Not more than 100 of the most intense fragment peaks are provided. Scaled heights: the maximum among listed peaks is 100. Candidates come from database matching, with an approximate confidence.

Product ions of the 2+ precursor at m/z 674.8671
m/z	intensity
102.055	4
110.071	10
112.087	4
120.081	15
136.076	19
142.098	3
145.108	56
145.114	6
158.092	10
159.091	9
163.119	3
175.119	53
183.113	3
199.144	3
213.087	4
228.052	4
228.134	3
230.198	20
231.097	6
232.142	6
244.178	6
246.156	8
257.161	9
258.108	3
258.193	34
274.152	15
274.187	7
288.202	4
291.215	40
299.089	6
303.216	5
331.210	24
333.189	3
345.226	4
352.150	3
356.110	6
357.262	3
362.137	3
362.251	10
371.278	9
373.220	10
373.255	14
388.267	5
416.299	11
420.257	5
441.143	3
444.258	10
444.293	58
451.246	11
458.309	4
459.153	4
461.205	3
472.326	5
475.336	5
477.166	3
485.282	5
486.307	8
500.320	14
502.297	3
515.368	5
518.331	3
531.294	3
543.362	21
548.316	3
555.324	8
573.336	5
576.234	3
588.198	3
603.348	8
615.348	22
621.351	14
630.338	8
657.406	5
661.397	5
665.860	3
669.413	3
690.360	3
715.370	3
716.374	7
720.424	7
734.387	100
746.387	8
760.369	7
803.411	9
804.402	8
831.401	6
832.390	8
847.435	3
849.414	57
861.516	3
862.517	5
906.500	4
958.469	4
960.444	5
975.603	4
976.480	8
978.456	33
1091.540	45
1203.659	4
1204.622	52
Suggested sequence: [iTRAQ4plex]-LLEN[Deamidated]MTEVVR
Conf.: very high, 99%
Other candidates: none
Mods: an iTRAQ 4-plex tag on the N-terminus and deamidation on N4 | Formula: C55[13C]3H101N14[15N]O19S | Calculated monoisotopic mass: 1347.7190 Da | Precursor mass error: +0.5 ppm | Matched intensity: 51% | Cleavages seen: 9 of 9 | Protein: Pyridoxal-dependent decarboxylase domain-containing protein 1 (Pdxdc1, Q99K01) | Residues: 605-614 | Species: Mus musculus | Residues the ladder does not order: none
Fragment ions: 734.387 -> y6 | 849.414 -> y7 | 145.108 -> cleaved tag | 175.119 -> y1 | 1091.540 -> y9 | 258.193 -> b1 | 978.456 -> y8 | 615.348 -> b4 | 230.198 -> a1 | 373.255 -> y3 | 500.320 -> b3 | 158.092 -> y1-NH3 | 371.278 -> b2 | 257.161 -> y2-NH3 | 603.348 -> y5 | 976.480 -> b7 | 746.387 -> b5 | 832.390 -> y7-NH3 | 274.187 -> y2 | 716.374 -> y6-H2O | 831.401 -> y7-H2O | 231.097 -> int(TE) | 472.326 -> a3 | 960.444 -> y8-H2O | 102.055 -> E immonium | 958.469 -> b7-H2O | 213.087 -> int(TE-H2O) | 112.087 -> R-NH3 immonium | 362.137 -> int(MTE) | 847.435 -> b6 | 502.297 -> y4 | 461.205 -> int(MTEV) | 477.166 -> int(EN[Deamidated]MT) | 665.860 -> precursor-H2O²⁺ | 199.144 -> int(VV)

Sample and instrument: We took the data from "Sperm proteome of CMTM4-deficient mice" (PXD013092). Biological source: Mus musculus. Sample conditions: material: sperm; itraq mix: Cmtm4 knockout and wild type. The peptides come from proteins digested with trypsin. Measured on Q Exactive.